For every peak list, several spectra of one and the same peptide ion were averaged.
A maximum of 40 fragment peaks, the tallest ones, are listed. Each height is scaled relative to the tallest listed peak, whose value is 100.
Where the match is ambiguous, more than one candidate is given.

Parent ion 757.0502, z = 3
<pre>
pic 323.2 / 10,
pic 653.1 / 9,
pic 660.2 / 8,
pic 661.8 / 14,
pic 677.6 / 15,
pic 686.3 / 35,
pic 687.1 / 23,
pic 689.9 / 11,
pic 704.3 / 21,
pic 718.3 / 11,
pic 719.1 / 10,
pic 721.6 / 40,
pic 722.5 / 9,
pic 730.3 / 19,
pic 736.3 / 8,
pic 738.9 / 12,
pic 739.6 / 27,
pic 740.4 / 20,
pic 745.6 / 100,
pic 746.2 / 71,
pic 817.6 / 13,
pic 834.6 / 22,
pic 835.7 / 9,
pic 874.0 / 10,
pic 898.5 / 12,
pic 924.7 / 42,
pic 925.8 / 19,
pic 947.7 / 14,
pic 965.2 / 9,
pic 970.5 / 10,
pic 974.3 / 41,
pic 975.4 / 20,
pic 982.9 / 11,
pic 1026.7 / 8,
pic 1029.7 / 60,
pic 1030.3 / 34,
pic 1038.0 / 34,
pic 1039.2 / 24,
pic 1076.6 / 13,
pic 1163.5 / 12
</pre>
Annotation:
323.2 b3
653.1 b12-H2O²⁺
661.8 b12²⁺
677.6 y13-H2O²⁺
686.3 y13²⁺
718.3 b13²⁺
817.6 y15²⁺
834.6 y8
835.7 y8 13C
874.0 y16²⁺
898.5 b8
924.7 y17²⁺
947.7 y9
965.2 y18-H2O²⁺
974.3 y18²⁺
1026.7 b19²⁺
1038.0 y19²⁺
1076.6 y10
1163.5 y11
Peptide candidates:
1. GHQVTLFDAHSEIGGQFNIAK (firm)
Molecular formula: C101H153N29O31
Explained intensity: 37%
From protein: 2,4-dienoyl-CoA reductase [(2E)-enoyl-CoA-producing] (fadH, P42593)
Protein's organism: Escherichia coli
Residues the ladder does not order: G1-H2, F7-D8, A9-H10, G14-I19, A20-K21

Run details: Material from Escherichia coli was analysed. Precursor fragmentation: CID. Fragment tolerance: 0.5 m/z.